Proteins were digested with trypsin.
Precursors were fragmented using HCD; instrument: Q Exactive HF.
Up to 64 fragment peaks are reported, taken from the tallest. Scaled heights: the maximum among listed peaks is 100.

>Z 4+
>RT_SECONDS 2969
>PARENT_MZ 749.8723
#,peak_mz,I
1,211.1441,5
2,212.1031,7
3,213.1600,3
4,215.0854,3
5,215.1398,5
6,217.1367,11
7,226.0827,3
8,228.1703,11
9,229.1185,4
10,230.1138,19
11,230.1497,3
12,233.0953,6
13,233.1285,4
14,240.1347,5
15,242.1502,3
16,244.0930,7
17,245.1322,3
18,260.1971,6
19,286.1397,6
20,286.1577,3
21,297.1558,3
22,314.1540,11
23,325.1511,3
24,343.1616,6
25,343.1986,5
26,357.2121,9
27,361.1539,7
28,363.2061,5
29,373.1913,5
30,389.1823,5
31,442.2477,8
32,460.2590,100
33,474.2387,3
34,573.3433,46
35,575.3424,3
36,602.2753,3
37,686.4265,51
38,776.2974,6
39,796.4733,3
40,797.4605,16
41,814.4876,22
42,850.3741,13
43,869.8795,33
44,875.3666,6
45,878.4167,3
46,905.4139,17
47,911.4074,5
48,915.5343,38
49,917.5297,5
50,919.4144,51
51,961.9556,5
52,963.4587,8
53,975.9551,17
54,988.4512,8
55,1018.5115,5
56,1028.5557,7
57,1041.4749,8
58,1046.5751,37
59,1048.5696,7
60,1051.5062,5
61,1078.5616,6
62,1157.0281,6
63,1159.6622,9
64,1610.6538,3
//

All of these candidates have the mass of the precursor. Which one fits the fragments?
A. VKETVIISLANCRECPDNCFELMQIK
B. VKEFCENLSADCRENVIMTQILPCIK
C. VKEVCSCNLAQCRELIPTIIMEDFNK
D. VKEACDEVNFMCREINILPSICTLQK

B

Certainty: almost certain
Ions assigned:
- b2-NH3, 211.1441
- TQ-H2O internal, 212.1031
- VI internal, 213.1600
- MT-H2O internal, 215.0854
- IM-CO internal, 217.1367
- EN-H2O internal, 226.0827
- b2, 228.1703
- TQ internal, 230.1138
- MT internal, 233.0953
- QI internal, 242.1502
- EN internal, 244.0930
- IM internal, 245.1322
- y2, 260.1971
- LPC internal, 314.1540
- ENV-H2O internal, 325.1511
- ENV internal, 343.1616
- TQI internal, 343.1986
- b3, 357.2121
- MTQ internal, 361.1539
- y3, 363.2061
- y4-H2O, 442.2477
- y4, 460.2590
- IMTQ internal, 474.2387
- y5, 573.3433
- y6, 686.4265
- y7-NH3, 797.4605
- y7, 814.4876
- b7, 850.3741
- b15++, 869.8795
- y8, 915.5343
- b16++, 919.4144
- b8, 963.4587
- b17++, 975.9551
- y9-H2O, 1028.5557
- b18++, 1041.4749
- y9, 1046.5751
- y10, 1159.6622